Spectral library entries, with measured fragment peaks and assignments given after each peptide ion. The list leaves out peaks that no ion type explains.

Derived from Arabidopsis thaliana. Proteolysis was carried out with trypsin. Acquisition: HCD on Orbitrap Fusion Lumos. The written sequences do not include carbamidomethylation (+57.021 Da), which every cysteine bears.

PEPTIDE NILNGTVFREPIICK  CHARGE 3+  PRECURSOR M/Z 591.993
120.081	90 = F immonium
129.102	94 = y1-H2O
130.086	35 = y1-NH3
133.043	55 = C(cam) immonium
147.112	99 = y1
200.139	999 = a2
211.107	29 = b2-NH3
228.134	263 = b2
273.120	30 = int. NGT
274.120	61 = int. IC
289.132	55 = y2-H2O
290.116	50 = y2-NH3
307.143	415 = y2
341.218	34 = b3
420.226	105 = y3
630.361	45 = y5
660.358	71 = y11 2+
660.859	73 = y11 2+ isotope
708.861	42 = y12-NH3 2+
709.369	42 = y12-NH3 2+ isotope
717.379	189 = y12 2+
765.411	41 = y13-NH3 2+
773.919	286 = y13 2+
1062.571	44 = y8
1161.635	35 = y9
1319.697	38 = y11
P(correct): 99%